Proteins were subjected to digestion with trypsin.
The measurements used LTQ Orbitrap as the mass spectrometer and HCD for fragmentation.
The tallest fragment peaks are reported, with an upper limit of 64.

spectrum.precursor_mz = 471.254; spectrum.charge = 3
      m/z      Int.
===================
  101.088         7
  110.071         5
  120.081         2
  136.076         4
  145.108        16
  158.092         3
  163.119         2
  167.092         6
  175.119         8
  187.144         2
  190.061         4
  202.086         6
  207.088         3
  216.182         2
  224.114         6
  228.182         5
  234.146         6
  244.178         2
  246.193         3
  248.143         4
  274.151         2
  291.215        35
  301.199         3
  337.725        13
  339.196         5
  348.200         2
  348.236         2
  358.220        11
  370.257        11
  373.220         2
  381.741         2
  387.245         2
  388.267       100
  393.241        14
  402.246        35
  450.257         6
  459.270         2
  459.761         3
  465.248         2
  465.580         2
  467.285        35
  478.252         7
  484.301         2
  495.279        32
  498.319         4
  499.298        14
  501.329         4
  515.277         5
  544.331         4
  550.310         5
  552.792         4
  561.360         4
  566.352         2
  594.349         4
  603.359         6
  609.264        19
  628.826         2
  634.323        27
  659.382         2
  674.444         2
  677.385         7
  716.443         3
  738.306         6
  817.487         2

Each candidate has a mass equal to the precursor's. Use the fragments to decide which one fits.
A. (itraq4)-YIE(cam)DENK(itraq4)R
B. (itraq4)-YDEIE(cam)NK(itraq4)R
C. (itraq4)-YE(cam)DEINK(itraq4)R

Which one? C, (itraq4)-YE(cam)DEINK(itraq4)R. b and y ions that find a matching peak: 3 for A, 4 for B and 9 for C.

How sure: fairly confident
Ion assignments:
m/z 136.076: imm. Y
m/z 145.108: tag ion
m/z 158.092: y1-NH3
m/z 175.119: y1
m/z 337.725: y4^2
m/z 393.241: y5-H2O^2
m/z 402.246: y5^2
m/z 459.761: y6^2
m/z 465.248: precursor-H2O^3
m/z 465.580: precursor-NH3^3
m/z 544.331: y3-NH3
m/z 552.792: y7^2
m/z 561.360: y3
m/z 609.264: b3
m/z 674.444: y4
m/z 738.306: b4